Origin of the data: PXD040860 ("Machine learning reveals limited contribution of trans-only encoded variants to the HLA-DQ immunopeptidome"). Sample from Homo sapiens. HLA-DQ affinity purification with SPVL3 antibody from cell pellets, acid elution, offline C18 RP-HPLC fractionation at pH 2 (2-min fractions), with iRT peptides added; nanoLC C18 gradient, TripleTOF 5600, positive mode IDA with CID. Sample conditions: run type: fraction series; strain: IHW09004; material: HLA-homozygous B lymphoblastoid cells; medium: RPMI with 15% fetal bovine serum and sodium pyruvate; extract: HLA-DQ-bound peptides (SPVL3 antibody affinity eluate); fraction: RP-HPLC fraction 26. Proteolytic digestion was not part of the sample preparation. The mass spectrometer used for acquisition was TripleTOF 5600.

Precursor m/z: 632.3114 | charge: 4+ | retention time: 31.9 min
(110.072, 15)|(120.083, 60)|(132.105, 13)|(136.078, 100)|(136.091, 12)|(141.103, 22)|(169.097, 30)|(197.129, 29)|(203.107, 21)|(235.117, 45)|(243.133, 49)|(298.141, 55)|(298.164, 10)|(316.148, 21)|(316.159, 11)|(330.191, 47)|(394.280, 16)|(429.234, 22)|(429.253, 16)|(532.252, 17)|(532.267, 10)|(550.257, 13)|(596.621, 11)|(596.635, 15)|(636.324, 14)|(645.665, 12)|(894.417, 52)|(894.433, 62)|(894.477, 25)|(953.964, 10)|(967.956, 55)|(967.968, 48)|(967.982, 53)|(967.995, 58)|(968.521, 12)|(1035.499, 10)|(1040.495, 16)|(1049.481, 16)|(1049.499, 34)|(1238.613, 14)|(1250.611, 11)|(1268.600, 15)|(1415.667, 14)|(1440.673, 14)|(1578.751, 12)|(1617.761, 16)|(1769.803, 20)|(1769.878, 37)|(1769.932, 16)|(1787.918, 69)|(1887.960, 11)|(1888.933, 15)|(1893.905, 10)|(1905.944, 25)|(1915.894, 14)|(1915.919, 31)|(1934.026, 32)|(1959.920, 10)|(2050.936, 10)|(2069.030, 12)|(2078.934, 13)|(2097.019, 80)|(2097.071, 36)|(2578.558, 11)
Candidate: HPISDHEATLRCWALGFYPAEI [0.45] / HPLSDHEATLRCWALGFYPAEI [0.45]
Mass alone cannot separate the I and L versions.
Fragment matches (first sequence): 110.072: Imm-H | 120.083: Imm-F | 132.105: y1 | 136.078: Imm-Y | 141.103: int(PA-28) | 169.097: int(PA) | 235.117: b2 | 243.133: y2-18 | 298.141: int(PAE) | 316.148: int(ISD) | 330.191: b3-18 | 429.234: y4 | 532.252: b5-18 | 550.257: b5 | 596.621: b16^3 | 645.665: b17^3 | 894.433: b16^2 | 967.968: b17^2 | 1040.495: b18-18^2 | 1049.499: b18^2 | 1617.761: b14 | 1769.878: b16-18 | 1787.918: b16 | 1959.920: y17-17